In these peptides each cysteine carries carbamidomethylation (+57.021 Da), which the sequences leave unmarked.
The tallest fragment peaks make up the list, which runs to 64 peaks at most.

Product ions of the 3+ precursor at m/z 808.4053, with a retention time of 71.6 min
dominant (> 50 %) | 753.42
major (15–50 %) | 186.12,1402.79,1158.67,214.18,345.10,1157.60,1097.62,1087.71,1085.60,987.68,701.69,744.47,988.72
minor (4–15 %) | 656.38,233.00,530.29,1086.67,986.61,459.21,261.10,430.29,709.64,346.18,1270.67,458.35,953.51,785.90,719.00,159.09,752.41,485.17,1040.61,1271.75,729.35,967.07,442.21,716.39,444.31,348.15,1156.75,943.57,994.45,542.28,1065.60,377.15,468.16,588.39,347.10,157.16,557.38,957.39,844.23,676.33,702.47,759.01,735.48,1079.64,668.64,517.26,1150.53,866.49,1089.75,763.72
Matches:
1) IFEAYWFLGQAGSSIPSTWPR(+10) - 90%
Mods: a heavy SILAC label on R21; Formula: C110[13C]6H161N23[15N]4O30; Error: -1.8 ppm; Share of listed intensity explained: 26%; Bonds covered: 9 of 20; From protein: 5'-3' exonuclease PLD3 (PLD3, Q8IV08); Residues: 247-267; Protein's organism: Homo sapiens; Residues the ladder does not order: I1-F2, E3-F7, L8-A11, S17-T18, W19-R21
Fragment assignments:
| m/z | ion |
|---|---|
| 468.16 | y3+ |
| 656.38 | y5+ |
| 753.42 | y6+ |
| 866.49 | y7+ |
| 953.51 | y8+ |
| 1040.61 | y9+ |
| 1097.62 | y10+ |
| 261.10 | b2+ |
| 957.39 | b7+ |
| 735.48 | y6-H2O+ |
| 1079.64 | y10-H2O+ |
| 1150.53 | y11-H2O+ |
| 668.64 | y13-H2O++ |
| 159.09 | immonium W |

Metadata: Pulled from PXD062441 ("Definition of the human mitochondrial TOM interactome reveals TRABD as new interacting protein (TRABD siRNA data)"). Sampled organism(s): Homo sapiens. Conditions of this sample: strain: HEK293 Flp-In T-REx; material: whole cell lysate; medium: SILAC DMEM high glucose with 10% dialyzed FBS; time: 72 h after siRNA transfection; silac mix: TRABD siRNA versus non-targeting siRNA. Enzymatic digestion was performed using trypsin. The spectra come from Orbitrap Ascend, and fragmentation was by HCD. Fragment m/z values are accurate only to about 0.5.